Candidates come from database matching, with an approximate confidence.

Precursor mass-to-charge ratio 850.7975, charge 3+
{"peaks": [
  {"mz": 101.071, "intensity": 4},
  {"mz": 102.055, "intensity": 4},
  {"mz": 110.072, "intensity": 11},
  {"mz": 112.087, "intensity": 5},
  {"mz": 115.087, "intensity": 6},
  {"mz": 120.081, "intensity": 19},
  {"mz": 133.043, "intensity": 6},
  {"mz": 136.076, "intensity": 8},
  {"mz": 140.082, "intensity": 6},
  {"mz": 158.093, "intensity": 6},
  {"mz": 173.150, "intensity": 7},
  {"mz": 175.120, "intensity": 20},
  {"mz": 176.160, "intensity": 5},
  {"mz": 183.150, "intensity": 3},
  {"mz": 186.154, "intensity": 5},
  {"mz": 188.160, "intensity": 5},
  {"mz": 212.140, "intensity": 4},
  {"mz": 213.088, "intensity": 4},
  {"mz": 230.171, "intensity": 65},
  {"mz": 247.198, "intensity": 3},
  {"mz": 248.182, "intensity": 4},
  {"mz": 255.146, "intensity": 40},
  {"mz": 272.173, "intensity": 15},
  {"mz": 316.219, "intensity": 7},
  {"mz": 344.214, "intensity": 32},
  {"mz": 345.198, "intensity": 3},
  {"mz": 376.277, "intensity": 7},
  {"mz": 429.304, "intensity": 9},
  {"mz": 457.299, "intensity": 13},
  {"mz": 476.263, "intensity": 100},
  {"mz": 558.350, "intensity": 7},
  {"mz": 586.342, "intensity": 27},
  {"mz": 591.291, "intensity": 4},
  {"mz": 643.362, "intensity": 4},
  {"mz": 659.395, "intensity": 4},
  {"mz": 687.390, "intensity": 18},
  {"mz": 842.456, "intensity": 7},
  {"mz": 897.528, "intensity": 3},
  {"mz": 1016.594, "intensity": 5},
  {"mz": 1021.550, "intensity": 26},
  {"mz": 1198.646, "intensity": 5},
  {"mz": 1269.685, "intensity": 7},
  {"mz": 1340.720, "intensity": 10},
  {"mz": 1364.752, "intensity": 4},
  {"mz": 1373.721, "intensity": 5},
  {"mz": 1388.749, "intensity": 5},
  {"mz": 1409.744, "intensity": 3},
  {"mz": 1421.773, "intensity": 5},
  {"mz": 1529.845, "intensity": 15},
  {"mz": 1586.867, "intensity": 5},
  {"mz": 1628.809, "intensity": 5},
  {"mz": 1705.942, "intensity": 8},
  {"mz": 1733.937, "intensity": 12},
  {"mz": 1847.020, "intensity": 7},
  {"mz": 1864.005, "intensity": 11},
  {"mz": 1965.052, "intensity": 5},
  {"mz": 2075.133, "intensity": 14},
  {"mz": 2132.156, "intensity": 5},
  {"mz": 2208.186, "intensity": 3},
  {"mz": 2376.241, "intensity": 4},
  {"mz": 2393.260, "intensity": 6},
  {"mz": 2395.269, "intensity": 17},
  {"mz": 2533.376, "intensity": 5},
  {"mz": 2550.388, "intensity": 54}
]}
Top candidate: [+229.1629]-NLETPLC[+57.0215]K[+229.1629]N[+0.9840]GFLLDGFPR
How sure: 99%
Modifications: a TMT 6/10/11-plex tag on the N-terminus, carbamidomethylation on C7, a TMT 6/10/11-plex tag on K8 and deamidation on N9; Error: -0.4 ppm; Share of listed intensity explained: 75%; Cleavages seen: 14 of 17; From protein: Adenylate kinase 2, mitochondrial (AK2, P54819); Position in protein: 86-103
Fragment ions: 102.06 (Imm-E), 112.09 (Imm-R-NH3), 120.08 (Imm-F), 133.04 (Imm-C(cam)), 158.09 (y1-NH3), 175.12 (y1), 230.17 (tag ion), 255.15 (y2-NH3), 272.17 (y2), 316.22 (a1), 344.21 (b1), 429.30 (a2), 457.30 (b2), 476.26 (y4), 558.35 (a3), 586.34 (b3), 591.29 (y5), 659.40 (a4), 687.39 (b4), 897.53 (b6), 1021.55 (y9), 1529.85 (b9), 1586.87 (b10), 1705.94 (a11), 1733.94 (b11), 1847.02 (b12), 1864.01 (y14), 1965.05 (y15), 2075.13 (b14), 2132.16 (b15), 2550.39 (parent)

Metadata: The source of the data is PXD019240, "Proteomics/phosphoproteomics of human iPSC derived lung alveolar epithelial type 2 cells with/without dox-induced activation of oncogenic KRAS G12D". Organism: Homo sapiens. Experimental condition: strain: iPSC line with NKX2-1 GFP and SFTPC tdTomato reporters; material: iPSC-derived alveolar epithelial type 2 cells; genotype: doxycycline-inducible KRAS G12D in AAVS1; extract: whole proteome; tmt mix: doxycycline vs vehicle. Digest: trypsin. What were the spectra measured on? Q Exactive HF-X. Where isotope peaks gave a fragment's charge, it was converted to its singly charged m/z.